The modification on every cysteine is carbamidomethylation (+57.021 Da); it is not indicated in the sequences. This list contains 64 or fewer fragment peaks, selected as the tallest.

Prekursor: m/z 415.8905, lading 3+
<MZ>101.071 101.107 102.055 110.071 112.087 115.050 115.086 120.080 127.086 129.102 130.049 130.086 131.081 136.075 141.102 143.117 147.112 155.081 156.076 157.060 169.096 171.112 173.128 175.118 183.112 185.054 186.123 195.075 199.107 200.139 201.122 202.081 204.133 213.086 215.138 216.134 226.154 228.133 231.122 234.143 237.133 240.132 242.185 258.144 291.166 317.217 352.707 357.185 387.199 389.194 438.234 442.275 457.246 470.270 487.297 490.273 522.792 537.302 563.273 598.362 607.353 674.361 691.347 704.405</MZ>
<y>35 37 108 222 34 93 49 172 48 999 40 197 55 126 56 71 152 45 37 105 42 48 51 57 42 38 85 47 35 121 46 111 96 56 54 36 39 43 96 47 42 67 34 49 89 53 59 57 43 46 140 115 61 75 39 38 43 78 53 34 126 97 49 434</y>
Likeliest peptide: SNLEKHVFGSK
ID confidence: 99%
Elemental formula: C55H88N16O17
Calculated monoisotopic mass: 1244.6513 Da
Error: -1.3 ppm
Explained intensity: 46%
Protein match: Cell cycle protein GpsB (gpsB, P0CI74)
Residues: 85-95
Taxon: Bacillus subtilis
Peptide ends: one end was not made by the enzyme
Ion assignments:
101.107 → imm. K
102.055 → imm. E
110.071 → imm. H
120.080 → imm. F
129.102 → y1-H2O
130.086 → y1-NH3
147.112 → y1
185.054 → b2-NH3
202.081 → b2
216.134 → y2-H2O
234.143 → y2
291.166 → y3
438.234 → y4
457.246 → y8-H2O^2
522.792 → y9^2
537.302 → y5
674.361 → y6
691.347 → b6-H2O

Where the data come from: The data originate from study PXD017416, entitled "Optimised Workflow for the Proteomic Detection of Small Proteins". The sample material stems from Bacillus subtilis subsp. subtilis str. 168. Recorded for this sample: strain: 168 trp+; material: cells (intracellular proteins); extract: Lys-C digest; method: Q Exactive, HCD. Which fragmentation method? HCD.